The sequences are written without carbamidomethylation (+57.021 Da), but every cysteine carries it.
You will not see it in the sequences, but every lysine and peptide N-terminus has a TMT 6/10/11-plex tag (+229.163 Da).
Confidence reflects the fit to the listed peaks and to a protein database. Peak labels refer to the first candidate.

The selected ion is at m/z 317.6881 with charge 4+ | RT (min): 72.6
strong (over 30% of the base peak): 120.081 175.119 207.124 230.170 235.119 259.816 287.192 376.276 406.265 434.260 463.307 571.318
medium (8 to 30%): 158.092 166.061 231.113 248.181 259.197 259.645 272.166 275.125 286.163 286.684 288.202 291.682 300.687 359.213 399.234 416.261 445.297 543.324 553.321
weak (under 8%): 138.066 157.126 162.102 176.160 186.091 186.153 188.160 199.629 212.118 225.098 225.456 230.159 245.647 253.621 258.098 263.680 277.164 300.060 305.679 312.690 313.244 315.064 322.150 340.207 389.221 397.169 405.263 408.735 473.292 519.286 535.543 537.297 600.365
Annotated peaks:
376.276	y1 +K
463.307	y2 +S
600.365	y3 +H
300.687	y3^2+
287.192	b1 +G
434.260	b2 +F
571.318	b3 +H
286.163	b3^2+
445.297	y2-H2O
291.682	y3-H2O^2+
340.207	y4-H2O^2+
408.735	y5-H2O^2+
259.197	a1
406.265	a2
543.324	a3
207.124	int(HP-CO)
225.098	int(HS)
235.119	int(HP)
322.150	int(PHS)
120.081	Imm-F
230.170	tag ion
Candidates: {"GFHPHSK": "98%"}
Modified residues: only the fixed ones; Calculated monoisotopic mass: 1266.7239 Da; Error: -0.5 ppm; Backbone bonds with an ion: 6 of 6; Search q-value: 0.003; Observed mass: 1266.723 Da; Order not shown by the fragments: none

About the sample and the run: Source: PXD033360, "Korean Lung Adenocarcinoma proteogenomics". Taxonomy: Homo sapiens. Experimental condition: material: lung tissue; clinical group: never-smoker lung adenocarcinoma without EGFR or ALK alteration; extract: tryptic peptides, high-pH reversed-phase fraction, global proteome; fraction: 12. Digestion protease: trypsin. Fragment spectra were generated by HCD and measured on Q Exactive.